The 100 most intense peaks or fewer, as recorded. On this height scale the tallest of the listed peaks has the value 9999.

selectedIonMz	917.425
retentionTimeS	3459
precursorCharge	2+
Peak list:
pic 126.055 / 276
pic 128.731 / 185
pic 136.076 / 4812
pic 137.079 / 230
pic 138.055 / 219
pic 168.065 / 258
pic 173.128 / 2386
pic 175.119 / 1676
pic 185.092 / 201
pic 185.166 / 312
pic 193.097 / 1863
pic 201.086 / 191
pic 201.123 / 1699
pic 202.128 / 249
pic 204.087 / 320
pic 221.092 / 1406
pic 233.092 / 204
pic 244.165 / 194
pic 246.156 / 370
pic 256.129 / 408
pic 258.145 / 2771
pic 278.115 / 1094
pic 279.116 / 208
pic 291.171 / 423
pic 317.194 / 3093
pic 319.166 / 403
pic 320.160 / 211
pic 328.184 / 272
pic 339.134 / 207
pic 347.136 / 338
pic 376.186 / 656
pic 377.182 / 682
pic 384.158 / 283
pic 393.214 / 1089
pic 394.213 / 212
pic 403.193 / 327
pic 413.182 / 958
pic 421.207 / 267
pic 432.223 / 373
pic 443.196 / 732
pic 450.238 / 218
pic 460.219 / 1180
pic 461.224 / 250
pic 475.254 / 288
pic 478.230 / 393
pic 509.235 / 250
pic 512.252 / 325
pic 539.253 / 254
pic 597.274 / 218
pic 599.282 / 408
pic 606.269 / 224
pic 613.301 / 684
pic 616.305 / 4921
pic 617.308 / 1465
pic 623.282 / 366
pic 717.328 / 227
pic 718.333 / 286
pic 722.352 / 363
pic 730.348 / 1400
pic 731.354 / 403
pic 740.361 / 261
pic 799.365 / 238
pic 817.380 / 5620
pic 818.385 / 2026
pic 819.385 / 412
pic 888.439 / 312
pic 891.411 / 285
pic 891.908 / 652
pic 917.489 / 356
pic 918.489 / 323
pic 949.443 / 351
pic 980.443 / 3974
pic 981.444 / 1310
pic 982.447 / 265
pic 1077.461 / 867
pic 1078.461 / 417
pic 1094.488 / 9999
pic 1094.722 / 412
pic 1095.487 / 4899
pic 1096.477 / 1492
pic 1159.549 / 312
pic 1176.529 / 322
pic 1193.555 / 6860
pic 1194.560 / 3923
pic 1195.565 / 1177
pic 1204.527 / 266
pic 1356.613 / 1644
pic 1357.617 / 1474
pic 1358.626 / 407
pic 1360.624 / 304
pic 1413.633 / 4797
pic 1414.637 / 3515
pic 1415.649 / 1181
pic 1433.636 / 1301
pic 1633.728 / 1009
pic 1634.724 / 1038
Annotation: immonium Y = 136.08; immonium Y 13C = 137.08; a2 = 173.13; y1 = 175.12; int. PS = 185.09; int. GY-CO = 193.10; b2 = 201.12; b2 13C = 202.13; int. GY = 221.09; y2 = 246.16; b3 = 258.15; int. NY = 278.12; int. NY 13C = 279.12; y3 = 317.19; int. GYV = 320.16; int. YVN = 377.18; int. YGY = 384.16; a4 = 393.21; a4 13C = 394.21; b4-H2O = 403.19; b4 = 421.21; y4 = 432.22; a5 = 450.24; b5-H2O = 460.22; b5-H2O 13C = 461.22; b5 = 478.23; y6-NH3 = 599.28; y6 = 616.31; y6 13C = 617.31; b6-H2O = 623.28; b7-H2O = 722.35; y7 = 730.35; y7 13C = 731.35; b7 = 740.36; y8-H2O = 799.37; y8 = 817.38; y8 13C = 818.39; y8 13C2 = 819.39; y9 = 980.44; y9 13C = 981.44; y9 13C2 = 982.45; y10-NH3 = 1077.46; y10-NH3 13C = 1078.46; y10 = 1094.49; y10 13C = 1095.49; y11-NH3 = 1176.53; y11 = 1193.56; y11 13C = 1194.56; y11 13C2 = 1195.57; y12 = 1356.61; y12 13C = 1357.62; y12 13C2 = 1358.63; y13 = 1413.63; y13 13C = 1414.64; y13 13C2 = 1415.65; y15 = 1633.73; y15 13C = 1634.72
Peptide: SLGYGYVNYSNPSDAAR (confidence 99%)
Modified residues: none | Molecular formula: C80H116N22O28 | Share of listed intensity explained: 86% | Observed mass: 1832.835 Da | Stretches of unproven order: S1-L2, P12-S13

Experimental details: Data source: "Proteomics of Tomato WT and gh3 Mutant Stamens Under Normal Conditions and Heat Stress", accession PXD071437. The sample material stems from Solanum lycopersicum. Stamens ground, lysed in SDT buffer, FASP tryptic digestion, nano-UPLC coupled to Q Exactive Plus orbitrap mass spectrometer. Recorded for this sample: strain: Micro-Tom; material: stamens from 10 mm floral buds. Proteins were proteolysed with trypsin.